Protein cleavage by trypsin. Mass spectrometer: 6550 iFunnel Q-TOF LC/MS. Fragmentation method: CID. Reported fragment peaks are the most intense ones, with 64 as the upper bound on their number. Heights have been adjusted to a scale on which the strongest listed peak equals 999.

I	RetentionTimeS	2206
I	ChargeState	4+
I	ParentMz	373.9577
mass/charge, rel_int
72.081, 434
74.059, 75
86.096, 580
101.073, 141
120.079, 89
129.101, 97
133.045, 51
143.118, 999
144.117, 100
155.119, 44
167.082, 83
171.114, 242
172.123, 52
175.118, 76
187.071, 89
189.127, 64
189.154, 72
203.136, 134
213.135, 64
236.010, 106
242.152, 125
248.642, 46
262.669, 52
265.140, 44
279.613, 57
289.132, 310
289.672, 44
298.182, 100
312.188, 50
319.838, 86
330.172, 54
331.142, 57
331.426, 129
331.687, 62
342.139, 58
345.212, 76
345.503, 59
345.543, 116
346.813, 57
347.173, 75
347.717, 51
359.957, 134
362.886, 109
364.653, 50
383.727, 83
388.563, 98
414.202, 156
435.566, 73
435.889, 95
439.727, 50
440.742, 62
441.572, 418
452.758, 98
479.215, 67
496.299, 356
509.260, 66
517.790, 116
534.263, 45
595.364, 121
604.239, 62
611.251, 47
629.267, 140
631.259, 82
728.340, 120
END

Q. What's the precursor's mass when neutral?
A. Mass (neutral) 1491.802 Da, computed as (m/z − 1.00728) × 4.

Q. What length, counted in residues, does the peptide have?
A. Its length is 14 residues.

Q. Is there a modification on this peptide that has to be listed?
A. The answer is yes: carbamidomethylation on C3.

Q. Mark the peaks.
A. 143.118 a2; 86.096 imm(L/I); 72.081 imm(V); 441.572 y12+++; 496.299 y4; 289.132 internal C[Carbamidomethyl]K; 171.114 b2; 595.364 y5; 728.340 b7; 517.790 y10++; 298.182 y5++; 187.071 internal DA; 175.118 y1; 213.135 y3++; 331.142 b3; 347.717 y6++; 289.672 y5-NH3++

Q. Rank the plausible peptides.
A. GLC[Carbamidomethyl]KPGDAVVALHR, 99%